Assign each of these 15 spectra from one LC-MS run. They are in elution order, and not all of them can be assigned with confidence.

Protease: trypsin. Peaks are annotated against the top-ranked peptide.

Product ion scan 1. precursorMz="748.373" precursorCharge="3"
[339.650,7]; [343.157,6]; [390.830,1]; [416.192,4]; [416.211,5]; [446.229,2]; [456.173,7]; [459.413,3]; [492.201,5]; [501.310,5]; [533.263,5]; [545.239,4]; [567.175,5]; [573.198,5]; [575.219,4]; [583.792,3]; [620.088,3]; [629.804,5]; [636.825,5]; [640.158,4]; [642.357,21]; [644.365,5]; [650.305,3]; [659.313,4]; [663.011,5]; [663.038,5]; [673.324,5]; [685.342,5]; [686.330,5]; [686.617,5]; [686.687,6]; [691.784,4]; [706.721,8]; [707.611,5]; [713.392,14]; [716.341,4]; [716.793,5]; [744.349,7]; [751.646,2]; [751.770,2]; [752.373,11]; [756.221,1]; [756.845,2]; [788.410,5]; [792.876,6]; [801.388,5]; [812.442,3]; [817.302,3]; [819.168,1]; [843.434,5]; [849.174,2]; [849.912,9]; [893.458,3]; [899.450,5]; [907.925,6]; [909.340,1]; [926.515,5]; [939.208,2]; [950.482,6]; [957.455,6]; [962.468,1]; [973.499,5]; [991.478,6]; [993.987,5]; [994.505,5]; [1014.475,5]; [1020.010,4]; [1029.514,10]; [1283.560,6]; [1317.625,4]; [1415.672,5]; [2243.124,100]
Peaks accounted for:
446.229  y_4+
642.357  y_6+
713.392  y_7+
926.515  y_9+
1317.625  b_13+
659.313  b_13++
716.341  b_14++
801.388  b_16++
849.912  b_17++
899.450  b_18++
1020.010  y_20-H2O++
650.305  b_13-H2O++
792.876  b_16-NH3++
2243.124  precursor+
Top candidate: SVASGGNKKEETENVAPVNNAK, fairly confident
Formula: C92H155N29O36
Source protein: PRE-binding protein, putative (PREBP, A0A0Y9YD91)
Location: 13-34

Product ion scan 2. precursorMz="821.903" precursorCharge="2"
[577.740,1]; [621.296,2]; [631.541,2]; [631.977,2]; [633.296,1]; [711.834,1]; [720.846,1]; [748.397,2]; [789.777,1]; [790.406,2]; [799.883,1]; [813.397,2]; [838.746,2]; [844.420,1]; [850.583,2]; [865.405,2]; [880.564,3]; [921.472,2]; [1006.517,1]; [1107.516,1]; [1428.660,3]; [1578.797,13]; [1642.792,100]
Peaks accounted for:
1428.660  y_12+
748.397  b_6+
711.834  b_12-NH3++
813.397  precursor-NH3++
1642.792  precursor+
Top candidate: TIEKFEKESAEM(ox)GK, tentative

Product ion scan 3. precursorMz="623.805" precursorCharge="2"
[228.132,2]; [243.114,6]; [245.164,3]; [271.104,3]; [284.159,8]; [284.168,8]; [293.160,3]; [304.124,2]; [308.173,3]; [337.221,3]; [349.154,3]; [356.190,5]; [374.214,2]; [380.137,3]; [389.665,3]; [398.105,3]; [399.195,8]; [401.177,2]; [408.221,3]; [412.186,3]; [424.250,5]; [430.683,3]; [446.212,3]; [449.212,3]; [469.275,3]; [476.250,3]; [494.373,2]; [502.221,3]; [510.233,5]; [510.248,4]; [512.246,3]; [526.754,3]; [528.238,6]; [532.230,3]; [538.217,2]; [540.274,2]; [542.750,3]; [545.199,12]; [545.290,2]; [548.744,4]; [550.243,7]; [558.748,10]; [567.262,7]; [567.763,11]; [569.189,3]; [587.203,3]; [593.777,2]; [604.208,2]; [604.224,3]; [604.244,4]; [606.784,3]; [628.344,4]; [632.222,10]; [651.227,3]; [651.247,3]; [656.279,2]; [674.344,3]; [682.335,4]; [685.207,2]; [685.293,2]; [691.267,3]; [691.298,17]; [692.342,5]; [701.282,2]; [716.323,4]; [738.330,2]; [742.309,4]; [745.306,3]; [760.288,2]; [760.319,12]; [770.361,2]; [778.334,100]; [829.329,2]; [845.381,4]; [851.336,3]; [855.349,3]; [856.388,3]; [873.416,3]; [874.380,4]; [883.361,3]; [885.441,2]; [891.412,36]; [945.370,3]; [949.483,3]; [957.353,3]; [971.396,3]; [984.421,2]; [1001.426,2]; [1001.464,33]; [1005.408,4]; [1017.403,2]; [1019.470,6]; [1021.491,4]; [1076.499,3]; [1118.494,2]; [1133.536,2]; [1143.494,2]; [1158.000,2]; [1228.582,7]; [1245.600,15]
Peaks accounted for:
284.168  y_2+
399.195  y_3+
528.238  y_4+
691.298  y_5+
778.334  y_6+
389.665  y_6++
891.412  y_7+
446.212  y_7++
1019.470  y_8+
510.248  y_8++
1133.536  y_9+
567.262  y_9++
228.132  b_2+
356.190  b_3+
469.275  b_4+
510.233  y_4-H2O+
760.319  y_6-H2O+
873.416  y_7-H2O+
874.380  y_7-NH3+
1001.464  y_8-H2O+
558.748  y_9-NH3++
545.199  int(YEDH)
Top candidate: LNQISYEDHK, confident
Formula: C54H83N15O19

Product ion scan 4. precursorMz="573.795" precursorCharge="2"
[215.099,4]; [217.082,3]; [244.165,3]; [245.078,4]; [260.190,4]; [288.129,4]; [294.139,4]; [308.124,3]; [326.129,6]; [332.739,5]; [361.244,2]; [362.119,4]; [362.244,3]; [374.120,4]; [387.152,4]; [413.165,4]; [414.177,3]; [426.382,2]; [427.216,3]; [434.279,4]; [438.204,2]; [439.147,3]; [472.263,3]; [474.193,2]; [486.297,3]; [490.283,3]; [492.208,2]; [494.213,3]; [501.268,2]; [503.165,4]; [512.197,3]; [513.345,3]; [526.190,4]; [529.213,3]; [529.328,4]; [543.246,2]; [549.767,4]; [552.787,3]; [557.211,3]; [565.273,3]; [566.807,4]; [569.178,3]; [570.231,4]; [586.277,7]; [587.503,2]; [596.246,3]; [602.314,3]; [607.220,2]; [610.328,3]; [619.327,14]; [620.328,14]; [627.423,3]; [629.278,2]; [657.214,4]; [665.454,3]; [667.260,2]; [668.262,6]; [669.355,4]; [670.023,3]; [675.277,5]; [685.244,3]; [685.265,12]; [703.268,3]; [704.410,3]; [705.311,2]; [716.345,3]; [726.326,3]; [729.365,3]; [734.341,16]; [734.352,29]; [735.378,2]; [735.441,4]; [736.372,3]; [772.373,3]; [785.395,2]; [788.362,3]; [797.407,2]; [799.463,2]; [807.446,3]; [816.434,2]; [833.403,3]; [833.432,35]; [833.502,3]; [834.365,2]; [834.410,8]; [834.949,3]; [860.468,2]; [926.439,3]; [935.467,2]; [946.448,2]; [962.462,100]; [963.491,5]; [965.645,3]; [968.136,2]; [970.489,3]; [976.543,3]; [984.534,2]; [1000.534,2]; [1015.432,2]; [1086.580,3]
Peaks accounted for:
361.244  y_3+
490.283  y_4+
619.327  y_5+
734.352  y_6+
833.432  y_7+
962.462  y_8+
716.345  y_6-H2O+
374.120  int(DEE)
Top candidate: AIEVDEETLK, confident
Formula: C49H83N11O20
Source protein: asparagine--tRNA ligase (PBK173_000042300, A0A113QSG8)
Location: 2-11

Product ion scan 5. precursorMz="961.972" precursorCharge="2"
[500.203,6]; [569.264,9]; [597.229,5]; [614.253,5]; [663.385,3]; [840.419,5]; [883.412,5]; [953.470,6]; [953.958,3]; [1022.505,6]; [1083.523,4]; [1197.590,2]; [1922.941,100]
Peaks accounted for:
569.264  y_5+
883.412  y_8+
1083.523  y_10+
500.203  b_5+
614.253  b_6+
840.419  b_8+
597.229  b_6-NH3+
953.470  precursor-NH3++
1922.941  precursor+
Top candidate: (ac)-ASNNANLLTVKGESDYGK, fairly confident
Formula: C81H131N23O31
Source protein: Elongation factor 1-beta, putative (PBK173_000157100, A0A0Y9W1T1)
Location: 2-19

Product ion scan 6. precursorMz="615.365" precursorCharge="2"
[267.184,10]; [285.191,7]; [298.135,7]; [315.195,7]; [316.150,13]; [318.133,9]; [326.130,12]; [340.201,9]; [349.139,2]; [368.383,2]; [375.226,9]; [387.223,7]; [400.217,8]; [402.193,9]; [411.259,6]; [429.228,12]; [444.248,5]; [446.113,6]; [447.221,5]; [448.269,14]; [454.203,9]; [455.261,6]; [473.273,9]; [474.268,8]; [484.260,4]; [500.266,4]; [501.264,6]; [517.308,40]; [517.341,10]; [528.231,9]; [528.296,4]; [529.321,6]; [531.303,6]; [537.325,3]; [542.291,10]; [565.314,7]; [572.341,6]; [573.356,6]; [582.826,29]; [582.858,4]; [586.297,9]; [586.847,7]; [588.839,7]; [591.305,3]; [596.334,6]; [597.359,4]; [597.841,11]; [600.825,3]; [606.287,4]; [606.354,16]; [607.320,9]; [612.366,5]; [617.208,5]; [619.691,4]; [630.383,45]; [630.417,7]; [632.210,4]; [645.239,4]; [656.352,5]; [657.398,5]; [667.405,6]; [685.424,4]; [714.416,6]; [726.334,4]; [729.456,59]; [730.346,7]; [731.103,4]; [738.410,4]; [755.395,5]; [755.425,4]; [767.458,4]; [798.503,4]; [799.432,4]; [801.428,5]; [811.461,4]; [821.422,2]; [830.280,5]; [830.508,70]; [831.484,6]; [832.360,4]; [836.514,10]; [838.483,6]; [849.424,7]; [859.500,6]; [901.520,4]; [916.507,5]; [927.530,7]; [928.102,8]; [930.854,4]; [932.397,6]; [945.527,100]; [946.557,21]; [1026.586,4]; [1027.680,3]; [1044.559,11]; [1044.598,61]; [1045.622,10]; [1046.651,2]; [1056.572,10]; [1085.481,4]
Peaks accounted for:
375.226  y_3+
517.308  y_5+
630.383  y_6+
729.456  y_7+
830.508  y_8+
945.527  y_9+
473.273  y_9++
1044.598  y_10+
586.847  y_11++
285.191  b_3+
400.217  b_4+
501.264  b_5+
528.296  b_11++
927.530  y_9-H2O+
1026.586  y_10-H2O+
267.184  b_3-H2O+
606.354  precursor-H2O++
316.150  int(VDT)
Top candidate: GKVDTVIAALSR, confident
Formula: C53H96N16O17

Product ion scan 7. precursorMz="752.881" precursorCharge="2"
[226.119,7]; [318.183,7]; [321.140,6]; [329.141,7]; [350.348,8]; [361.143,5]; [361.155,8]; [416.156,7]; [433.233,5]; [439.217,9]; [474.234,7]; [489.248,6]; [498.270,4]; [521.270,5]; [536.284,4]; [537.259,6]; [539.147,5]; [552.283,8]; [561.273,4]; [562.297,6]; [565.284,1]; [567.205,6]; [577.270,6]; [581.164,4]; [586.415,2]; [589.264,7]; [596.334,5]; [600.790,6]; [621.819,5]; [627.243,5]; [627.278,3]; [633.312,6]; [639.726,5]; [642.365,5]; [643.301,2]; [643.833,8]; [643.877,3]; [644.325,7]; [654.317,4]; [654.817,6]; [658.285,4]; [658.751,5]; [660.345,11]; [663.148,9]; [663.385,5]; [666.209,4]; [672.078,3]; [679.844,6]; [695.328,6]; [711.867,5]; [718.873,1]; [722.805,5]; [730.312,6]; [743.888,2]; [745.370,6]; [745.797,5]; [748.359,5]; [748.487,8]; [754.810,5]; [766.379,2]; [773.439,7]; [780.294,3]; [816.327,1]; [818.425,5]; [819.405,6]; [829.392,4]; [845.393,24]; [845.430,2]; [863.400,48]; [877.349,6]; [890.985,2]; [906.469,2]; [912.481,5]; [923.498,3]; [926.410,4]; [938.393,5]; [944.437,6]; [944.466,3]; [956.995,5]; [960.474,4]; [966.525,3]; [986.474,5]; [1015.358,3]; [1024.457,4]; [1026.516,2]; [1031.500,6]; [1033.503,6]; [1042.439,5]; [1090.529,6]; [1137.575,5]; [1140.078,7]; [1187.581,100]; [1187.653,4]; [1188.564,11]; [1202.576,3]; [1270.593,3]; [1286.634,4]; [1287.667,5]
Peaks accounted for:
521.270  y_4+
863.400  y_7+
1090.529  y_9+
1187.581  y_10+
1286.634  y_11+
643.833  y_11++
318.183  b_3+
642.365  b_6+
537.259  y_9-NH3++
743.888  precursor-H2O++
Top candidate: FAVPNLNNNM(ox)INK, fairly confident
Formula: C65H105N19O20S
Source protein: Clustered-asparagine-rich protein, putative (PBK173_000478200, A0A0Z0B5X9)
Location: 103-115

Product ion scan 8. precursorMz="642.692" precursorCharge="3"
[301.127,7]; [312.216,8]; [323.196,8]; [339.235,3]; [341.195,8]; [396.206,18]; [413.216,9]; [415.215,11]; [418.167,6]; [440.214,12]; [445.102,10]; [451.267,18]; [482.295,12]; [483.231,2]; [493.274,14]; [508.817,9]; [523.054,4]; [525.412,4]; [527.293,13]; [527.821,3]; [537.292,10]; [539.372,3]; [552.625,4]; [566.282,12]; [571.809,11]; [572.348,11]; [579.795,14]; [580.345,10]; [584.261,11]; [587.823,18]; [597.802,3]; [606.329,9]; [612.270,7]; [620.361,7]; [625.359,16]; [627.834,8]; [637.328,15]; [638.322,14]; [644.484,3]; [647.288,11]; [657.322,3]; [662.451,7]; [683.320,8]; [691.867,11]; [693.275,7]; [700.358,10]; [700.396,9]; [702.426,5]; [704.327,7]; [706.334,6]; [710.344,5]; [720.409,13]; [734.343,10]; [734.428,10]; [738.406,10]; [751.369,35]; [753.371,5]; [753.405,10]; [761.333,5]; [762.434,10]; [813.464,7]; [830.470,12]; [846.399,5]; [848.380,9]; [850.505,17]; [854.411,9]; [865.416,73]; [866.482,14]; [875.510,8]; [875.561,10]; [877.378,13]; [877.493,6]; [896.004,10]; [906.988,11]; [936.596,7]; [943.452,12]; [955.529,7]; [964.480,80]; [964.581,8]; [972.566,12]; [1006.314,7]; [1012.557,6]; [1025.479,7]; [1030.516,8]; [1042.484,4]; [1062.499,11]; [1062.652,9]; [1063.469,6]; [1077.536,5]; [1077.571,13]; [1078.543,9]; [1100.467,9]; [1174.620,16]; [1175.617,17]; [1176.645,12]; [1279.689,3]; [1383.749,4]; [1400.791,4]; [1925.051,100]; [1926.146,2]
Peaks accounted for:
451.267  y_3+
566.282  y_4+
637.328  y_5+
751.369  y_6+
865.416  y_7+
964.480  y_8+
1077.571  y_9+
1174.620  y_10+
587.823  y_10++
700.396  y_12++
813.464  y_14++
301.127  b_2+
527.293  b_4+
738.406  b_13++
734.343  y_6-NH3+
848.380  y_7-NH3+
691.867  y_12-NH3++
396.206  b_3-H2O+
606.329  b_5-H2O+
734.428  b_6-H2O+
1175.617  y_10+ M+1
Top candidate: HYILPKPIVNNADIYR, confident
Formula: C90H140N24O23
Source protein: Large ribosomal subunit protein uL4 (RPL4, A0A0Y9XL93)
Location: 276-291

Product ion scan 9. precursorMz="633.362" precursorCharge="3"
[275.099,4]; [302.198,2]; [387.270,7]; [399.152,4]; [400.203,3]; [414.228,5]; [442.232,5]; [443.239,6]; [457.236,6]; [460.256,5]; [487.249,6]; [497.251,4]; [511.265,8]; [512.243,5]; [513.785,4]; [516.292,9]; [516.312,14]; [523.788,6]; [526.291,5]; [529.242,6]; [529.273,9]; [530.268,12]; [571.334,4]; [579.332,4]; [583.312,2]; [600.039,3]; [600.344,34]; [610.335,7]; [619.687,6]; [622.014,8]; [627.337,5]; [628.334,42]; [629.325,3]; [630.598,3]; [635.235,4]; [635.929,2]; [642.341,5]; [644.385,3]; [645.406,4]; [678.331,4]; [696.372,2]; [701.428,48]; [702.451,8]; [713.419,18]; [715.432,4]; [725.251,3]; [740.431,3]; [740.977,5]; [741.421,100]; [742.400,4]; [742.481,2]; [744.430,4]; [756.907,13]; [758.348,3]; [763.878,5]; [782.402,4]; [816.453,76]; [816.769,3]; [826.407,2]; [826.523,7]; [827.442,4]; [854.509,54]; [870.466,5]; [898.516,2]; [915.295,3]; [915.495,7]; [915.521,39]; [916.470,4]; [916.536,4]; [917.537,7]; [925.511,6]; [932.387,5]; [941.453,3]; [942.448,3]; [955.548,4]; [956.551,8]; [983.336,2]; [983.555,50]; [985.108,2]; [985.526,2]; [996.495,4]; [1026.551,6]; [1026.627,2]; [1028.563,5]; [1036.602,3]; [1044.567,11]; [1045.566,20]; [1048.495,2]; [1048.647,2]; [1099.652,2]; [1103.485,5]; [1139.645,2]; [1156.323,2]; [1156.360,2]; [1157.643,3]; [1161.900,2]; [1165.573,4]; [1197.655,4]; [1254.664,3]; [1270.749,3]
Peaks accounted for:
387.270  y_3+
516.312  y_4+
701.428  y_6+
816.453  y_7+
915.521  y_8+
1044.567  y_9+
1157.643  y_10+
579.332  y_10++
1270.749  y_11+
529.273  b_5+
628.334  b_6+
741.421  b_7+
854.509  b_8+
983.555  b_9+
1197.655  b_11+
1254.664  b_12+
1026.551  y_9-H2O+
513.785  y_9-H2O++
1139.645  y_10-H2O+
511.265  b_5-H2O+
512.243  b_5-NH3+
610.335  b_6-H2O+
600.344  a_6+
955.548  a_9+
Top candidate: IRGDSVLLEVDGKEVLR, confident
Formula: C82H144N24O27

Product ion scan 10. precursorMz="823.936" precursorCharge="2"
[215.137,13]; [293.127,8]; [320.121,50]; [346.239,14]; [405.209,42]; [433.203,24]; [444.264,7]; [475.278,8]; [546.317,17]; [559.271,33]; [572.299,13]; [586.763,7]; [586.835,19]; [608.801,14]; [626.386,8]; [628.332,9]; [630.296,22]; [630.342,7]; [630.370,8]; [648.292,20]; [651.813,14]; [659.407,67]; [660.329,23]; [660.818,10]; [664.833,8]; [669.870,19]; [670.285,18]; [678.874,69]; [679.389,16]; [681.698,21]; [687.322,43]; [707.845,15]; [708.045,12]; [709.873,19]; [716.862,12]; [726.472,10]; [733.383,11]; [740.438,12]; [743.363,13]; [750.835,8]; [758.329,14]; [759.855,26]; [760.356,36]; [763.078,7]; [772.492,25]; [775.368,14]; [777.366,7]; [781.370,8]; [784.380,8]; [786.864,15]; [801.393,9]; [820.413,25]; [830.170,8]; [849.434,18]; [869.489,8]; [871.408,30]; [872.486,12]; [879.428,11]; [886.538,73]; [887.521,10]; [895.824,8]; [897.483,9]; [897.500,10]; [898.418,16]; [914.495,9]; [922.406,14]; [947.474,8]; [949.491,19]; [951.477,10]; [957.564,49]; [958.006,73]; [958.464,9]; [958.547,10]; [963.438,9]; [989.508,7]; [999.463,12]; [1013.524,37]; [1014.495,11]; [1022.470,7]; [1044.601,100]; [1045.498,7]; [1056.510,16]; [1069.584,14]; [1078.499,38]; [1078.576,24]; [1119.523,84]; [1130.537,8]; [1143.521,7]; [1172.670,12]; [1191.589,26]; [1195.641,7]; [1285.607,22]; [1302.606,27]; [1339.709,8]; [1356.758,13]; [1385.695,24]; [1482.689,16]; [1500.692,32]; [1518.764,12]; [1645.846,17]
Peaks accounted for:
775.368  y_6+
922.406  y_7+
1078.499  y_9+
1191.589  y_10+
660.329  y_11++
716.862  y_12++
215.137  b_2+
626.386  b_6+
872.486  b_8+
1014.495  y_9-CH4SO+
1302.606  y_11-NH3+
651.813  y_11-NH3++
707.845  y_12-H2O++
Top candidate: TLLQIGVM(ox)PM(ox)LNER, fairly confident
Formula: C70H123N19O22S2

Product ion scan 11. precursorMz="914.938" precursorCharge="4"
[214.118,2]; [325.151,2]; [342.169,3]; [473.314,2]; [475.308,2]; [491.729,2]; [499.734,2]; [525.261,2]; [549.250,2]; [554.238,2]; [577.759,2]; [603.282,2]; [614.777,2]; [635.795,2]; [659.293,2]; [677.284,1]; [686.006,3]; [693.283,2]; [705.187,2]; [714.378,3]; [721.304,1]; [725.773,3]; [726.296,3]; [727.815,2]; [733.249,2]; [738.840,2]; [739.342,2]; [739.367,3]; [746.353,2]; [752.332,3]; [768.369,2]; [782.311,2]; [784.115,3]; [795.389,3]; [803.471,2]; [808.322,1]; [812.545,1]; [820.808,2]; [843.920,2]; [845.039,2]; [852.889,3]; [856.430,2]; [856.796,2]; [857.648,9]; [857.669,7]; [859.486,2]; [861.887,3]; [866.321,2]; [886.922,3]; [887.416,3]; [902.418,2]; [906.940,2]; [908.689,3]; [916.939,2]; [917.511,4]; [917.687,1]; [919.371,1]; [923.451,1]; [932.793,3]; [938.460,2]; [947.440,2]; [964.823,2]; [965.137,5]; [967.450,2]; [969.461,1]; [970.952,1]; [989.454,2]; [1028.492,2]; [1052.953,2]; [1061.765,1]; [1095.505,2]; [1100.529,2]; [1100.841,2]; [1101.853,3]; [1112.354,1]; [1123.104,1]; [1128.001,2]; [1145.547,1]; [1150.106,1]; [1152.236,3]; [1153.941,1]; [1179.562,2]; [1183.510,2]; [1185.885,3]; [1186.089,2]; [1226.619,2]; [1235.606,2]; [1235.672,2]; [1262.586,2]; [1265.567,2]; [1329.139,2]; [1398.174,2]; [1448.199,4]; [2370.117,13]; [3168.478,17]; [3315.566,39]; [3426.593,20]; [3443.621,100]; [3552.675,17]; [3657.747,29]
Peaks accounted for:
473.314  y_5+
859.486  y_9+
1226.619  y_12+
739.367  y_14++
856.430  y_16++
2370.117  y_22+
1329.139  y_25++
3168.478  y_29+
3315.566  y_30+
3443.621  y_31+
214.118  b_2+
603.282  b_5+
752.332  b_13++
3426.593  y_31-NH3+
325.151  b_3-NH3+
491.729  b_8-H2O++
635.795  b_11-NH3++
Top candidate: NVQFNYPHTSVTDVTQNSFHNYFGGSEIVVAGK, fairly confident
Formula: C164H238N44O52

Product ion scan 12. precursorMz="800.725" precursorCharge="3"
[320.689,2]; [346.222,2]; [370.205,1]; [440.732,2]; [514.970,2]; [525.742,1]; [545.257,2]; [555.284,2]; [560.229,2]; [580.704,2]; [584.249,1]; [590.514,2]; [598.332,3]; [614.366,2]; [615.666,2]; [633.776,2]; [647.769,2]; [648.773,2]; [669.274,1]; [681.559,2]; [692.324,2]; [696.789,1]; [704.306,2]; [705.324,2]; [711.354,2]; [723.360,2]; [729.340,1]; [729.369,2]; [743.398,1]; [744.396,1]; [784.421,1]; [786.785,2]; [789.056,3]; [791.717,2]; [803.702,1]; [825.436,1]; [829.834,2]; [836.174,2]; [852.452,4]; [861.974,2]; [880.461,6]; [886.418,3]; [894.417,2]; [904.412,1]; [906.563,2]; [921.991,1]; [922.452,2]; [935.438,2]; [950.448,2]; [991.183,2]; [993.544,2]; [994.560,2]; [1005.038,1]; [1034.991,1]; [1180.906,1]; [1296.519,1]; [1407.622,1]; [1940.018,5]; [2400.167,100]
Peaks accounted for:
614.366  y_5+
743.398  y_6+
880.461  y_7+
440.732  y_7++
993.544  y_8+
852.452  y_14++
1940.018  y_16+
647.769  b_11++
1407.622  b_12+
704.306  b_12++
950.448  b_16++
2400.167  precursor+
Top candidate: SEDEVHHGFQQLLHELTQPR, fairly confident
Formula: C104H158N32O34

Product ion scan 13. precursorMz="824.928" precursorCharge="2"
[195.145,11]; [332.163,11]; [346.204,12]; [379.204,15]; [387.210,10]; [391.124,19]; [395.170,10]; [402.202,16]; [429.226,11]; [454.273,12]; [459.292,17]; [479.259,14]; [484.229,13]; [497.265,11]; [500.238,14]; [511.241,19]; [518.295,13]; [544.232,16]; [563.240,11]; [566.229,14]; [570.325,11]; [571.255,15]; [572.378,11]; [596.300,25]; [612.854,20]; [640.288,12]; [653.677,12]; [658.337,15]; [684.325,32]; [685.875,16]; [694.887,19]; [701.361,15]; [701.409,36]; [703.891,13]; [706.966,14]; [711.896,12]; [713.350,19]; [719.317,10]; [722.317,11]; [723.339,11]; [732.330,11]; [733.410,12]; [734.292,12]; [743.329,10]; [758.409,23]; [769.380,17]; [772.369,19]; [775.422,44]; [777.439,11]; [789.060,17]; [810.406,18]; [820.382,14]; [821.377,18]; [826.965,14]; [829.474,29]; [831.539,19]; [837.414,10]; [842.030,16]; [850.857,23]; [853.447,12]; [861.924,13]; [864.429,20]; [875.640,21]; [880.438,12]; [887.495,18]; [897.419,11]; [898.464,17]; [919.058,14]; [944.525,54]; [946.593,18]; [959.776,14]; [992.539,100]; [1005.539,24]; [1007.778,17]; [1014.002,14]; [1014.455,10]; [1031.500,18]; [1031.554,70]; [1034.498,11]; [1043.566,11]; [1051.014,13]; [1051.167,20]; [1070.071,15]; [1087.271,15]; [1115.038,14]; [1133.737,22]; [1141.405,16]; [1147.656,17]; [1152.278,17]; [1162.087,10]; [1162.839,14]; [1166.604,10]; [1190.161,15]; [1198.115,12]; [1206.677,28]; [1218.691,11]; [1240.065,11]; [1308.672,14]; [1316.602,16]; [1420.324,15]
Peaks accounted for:
346.204  y_3+
459.292  y_4+
572.378  y_5+
701.409  y_6+
829.474  y_7+
992.539  y_8+
1206.677  y_10+
544.232  b_5+
820.382  b_7+
694.887  y_12-NH3++
758.409  y_13-H2O++
640.288  b_6-NH3+
Top candidate: DQAQTLYQELLAQK, confident
Formula: C72H117N19O25

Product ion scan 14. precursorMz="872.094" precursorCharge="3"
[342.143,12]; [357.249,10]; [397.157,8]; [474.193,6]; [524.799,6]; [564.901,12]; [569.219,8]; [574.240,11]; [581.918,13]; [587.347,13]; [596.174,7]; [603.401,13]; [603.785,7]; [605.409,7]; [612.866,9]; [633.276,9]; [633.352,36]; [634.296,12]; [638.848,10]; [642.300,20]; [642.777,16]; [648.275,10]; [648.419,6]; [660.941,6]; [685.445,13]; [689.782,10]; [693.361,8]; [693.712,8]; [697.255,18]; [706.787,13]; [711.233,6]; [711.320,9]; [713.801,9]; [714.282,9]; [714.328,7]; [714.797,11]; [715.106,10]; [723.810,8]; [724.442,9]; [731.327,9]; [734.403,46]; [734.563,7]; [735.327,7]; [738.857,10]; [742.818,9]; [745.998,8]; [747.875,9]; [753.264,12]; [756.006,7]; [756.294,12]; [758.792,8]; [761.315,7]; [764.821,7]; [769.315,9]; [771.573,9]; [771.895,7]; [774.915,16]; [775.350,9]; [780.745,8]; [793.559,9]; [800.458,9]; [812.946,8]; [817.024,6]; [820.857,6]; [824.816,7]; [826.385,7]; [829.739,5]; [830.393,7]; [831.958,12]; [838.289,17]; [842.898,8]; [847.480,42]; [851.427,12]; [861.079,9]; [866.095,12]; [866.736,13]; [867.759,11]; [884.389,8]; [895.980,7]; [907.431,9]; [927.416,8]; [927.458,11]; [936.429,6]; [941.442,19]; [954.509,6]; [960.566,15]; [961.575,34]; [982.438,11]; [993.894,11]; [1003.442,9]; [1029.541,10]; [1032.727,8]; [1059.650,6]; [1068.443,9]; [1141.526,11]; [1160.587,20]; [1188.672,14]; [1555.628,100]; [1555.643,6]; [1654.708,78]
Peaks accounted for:
633.352  y_7+
734.403  y_8+
847.480  y_9+
960.566  y_10+
1059.650  y_11+
1188.672  y_12+
1160.587  y_22++
713.801  b_12++
1555.643  b_13+
1654.708  b_14+
884.389  b_15++
1003.442  b_9-CH4SO+
574.240  b_10-NH3++
769.315  b_13-H2O++
866.095  precursor-H2O+++
Top candidate: M(ox)FTGNEEKNPFDEVIITGLGSATK, fairly confident
Formula: C114H180N28O40S
Source protein: DNA/RNA-binding protein Alba 3, putative (ALBA3, A0A0Y9YAR9)
Location: 34-57

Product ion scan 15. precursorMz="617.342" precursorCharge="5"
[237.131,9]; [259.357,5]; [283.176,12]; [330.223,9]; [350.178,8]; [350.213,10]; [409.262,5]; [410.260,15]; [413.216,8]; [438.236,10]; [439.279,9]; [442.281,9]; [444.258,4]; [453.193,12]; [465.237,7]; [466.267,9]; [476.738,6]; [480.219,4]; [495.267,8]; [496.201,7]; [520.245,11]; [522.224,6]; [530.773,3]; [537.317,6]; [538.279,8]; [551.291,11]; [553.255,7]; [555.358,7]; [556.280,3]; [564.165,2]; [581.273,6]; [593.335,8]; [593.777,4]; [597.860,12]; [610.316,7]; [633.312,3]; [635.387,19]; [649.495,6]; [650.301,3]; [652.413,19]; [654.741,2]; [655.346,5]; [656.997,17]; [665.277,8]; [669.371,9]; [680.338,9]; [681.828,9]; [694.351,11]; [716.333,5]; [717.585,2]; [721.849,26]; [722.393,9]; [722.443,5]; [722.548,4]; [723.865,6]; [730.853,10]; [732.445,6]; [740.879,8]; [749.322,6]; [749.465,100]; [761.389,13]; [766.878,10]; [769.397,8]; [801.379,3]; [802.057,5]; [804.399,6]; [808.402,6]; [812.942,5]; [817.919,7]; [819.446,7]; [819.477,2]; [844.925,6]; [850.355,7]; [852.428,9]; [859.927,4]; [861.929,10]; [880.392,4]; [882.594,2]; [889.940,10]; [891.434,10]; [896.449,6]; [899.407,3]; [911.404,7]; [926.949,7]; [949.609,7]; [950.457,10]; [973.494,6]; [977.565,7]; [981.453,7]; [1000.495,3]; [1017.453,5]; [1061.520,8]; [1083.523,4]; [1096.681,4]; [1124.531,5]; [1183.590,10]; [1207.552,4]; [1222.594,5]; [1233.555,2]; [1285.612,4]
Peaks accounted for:
442.281  y_4+
555.358  y_5+
652.413  y_6+
749.465  y_7+
439.279  y_8++
593.335  b_6+
722.393  b_7+
1222.594  b_13+
680.338  b_14++
730.853  b_15++
804.399  b_16++
635.387  y_6-NH3+
732.445  y_7-NH3+
761.389  b_8-H2O+
721.849  b_15-H2O++
444.258  int(PFAK)
Top candidate: GSLVHVEGTDAGVHTFLGIPFAKPPLGPLR, fairly confident
Formula: C143H224N38O38